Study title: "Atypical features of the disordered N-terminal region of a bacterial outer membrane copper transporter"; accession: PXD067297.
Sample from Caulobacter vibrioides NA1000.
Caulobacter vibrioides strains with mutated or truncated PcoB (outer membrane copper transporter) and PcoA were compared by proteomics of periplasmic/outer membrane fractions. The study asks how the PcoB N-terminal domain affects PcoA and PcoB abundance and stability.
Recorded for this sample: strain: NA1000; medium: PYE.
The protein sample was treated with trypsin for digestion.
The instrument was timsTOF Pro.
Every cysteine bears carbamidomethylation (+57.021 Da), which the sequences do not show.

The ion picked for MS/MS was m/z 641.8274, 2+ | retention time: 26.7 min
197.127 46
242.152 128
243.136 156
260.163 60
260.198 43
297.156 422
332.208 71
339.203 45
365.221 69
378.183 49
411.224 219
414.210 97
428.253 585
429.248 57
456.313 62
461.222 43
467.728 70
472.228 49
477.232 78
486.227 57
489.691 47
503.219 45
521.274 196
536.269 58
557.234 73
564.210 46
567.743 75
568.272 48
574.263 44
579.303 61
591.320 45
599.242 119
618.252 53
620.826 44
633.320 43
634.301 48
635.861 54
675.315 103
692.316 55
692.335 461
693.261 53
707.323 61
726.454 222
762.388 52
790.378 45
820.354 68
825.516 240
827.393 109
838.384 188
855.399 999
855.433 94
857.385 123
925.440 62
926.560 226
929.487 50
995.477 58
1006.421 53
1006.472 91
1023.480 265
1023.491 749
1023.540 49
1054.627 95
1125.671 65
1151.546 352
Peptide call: KQTYGNYPAQL
Chance of being right: 99%
Mods: none
Calculated mass: 1281.6354 Da
Bonds covered: 6 of 10
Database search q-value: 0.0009
Source protein: Multifunctional fatty acid oxidation complex subunit alpha FadJ (CCNA_00074, A0A0H3C4F3)
Protein positions: 250-260
Taxon: Caulobacter vibrioides
Termini: one end was not made by the enzyme
Ions assigned: 260.16: y2, 428.25: y4, 591.32: y5, 762.39: y7, 925.44: y8, 521.27: b4, 692.34: b6, 855.40: b7, 1023.49: b9, 1151.55: b10, 242.15: y2-H2O, 243.14: y2-NH3, 411.22: y4-NH3, 675.32: b6-NH3, 838.38: b7-NH3, 467.73: b8-H2O++, 1006.47: b9-NH3, 633.32: precursor-NH3++, 297.16: int(PAQ)